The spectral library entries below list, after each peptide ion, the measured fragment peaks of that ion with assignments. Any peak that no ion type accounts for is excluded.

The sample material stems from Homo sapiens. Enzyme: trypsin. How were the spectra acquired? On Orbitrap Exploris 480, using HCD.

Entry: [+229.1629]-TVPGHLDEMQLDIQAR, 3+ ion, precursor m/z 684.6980
110.071/999 <H immonium>,158.093/25 <y1-NH3>,175.119/115 <y1>,223.156/22 <internal-HL-CO>,229.120/32 <internal-LD>,
230.170/200 <cleaved tag>,245.077/23 <internal-DE>,246.156/31 <y2>,251.149/21 <internal-HL>,331.218/65 <b1>,
357.179/33 <internal-QLD>,361.214/320 <b5^2>,374.213/21 <y3>,402.294/51 <a2>,417.756/45 <b6^2>,
430.288/232 <b2>,466.267/28 <b7-H2O^2>,475.269/261 <b7^2>,487.299/230 <y4>,520.254/39 <internal-PGHLD>,
539.791/171 <b8^2>,556.366/44 <a4>,584.361/791 <b4>,602.329/99 <y5>,669.338/37 <b10^2>,
693.427/54 <a5>,715.407/138 <y6>,721.417/116 <b5>,783.392/22 <b12^2>,826.445/47 <y7-NH3>,
843.468/158 <y7>,974.507/117 <y8>,1103.554/105 <y9>,1201.558/30 <y10-NH3>,1218.576/180 <y10>,
1331.672/81 <y11>
Estimated confidence: 99%

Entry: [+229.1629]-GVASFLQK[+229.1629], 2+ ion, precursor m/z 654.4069
120.081/314 <F immonium>,230.170/999 <cleaved tag>,287.191/212 <b1>,358.267/200 <a2>,376.275/609 <y1>,
386.260/245 <b2>,457.296/185 <b3>,504.334/309 <y2>,516.336/49 <a4>,544.329/246 <b4>,
617.418/183 <y3>,663.402/136 <a5>,673.389/53 <b5-H2O>,691.396/273 <b5>,764.490/106 <y4>,
804.481/230 <b6>,805.481/236 <b6+i>,851.518/155 <y5>,922.557/185 <y6>,932.537/165 <b7>
Estimated confidence: 99%

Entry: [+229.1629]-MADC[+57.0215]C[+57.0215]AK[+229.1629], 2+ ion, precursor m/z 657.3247
230.170/999 <cleaved tag>,333.216/142 <a1>,361.209/263 <b1>,376.275/247 <y1>,432.251/90 <b2>,
447.311/171 <y2>,547.276/431 <b3>,607.340/84 <y3>,648.807/88 <prec-NH3^2>,767.370/313 <y4>,
882.407/103 <y5>,938.382/84 <b6>,953.440/204 <y6>
Estimated confidence: 99%

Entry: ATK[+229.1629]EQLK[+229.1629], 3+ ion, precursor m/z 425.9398
230.171/374 <cleaved tag>,240.098/39 <internal-EQ-H2O>,258.110/20 <internal-EQ>,321.195/227 <b4-H2O^2>,330.198/149 <b4^2>,
376.276/999 <y1>,385.719/27 <b5-NH3^2>,394.228/40 <b5^2>,419.935/22 <prec-H2O^3>,489.359/633 <y2>,
512.339/26 <b3-H2O>,530.354/266 <b3>,599.405/33 <y3-H2O>,600.391/239 <y3-NH3>,617.419/164 <y3>,
631.399/42 <a4>,641.380/109 <b4-H2O>,659.391/121 <b4>,729.438/34 <y4-NH3>,746.460/81 <y4>,
787.453/30 <b5>
Estimated confidence: 90%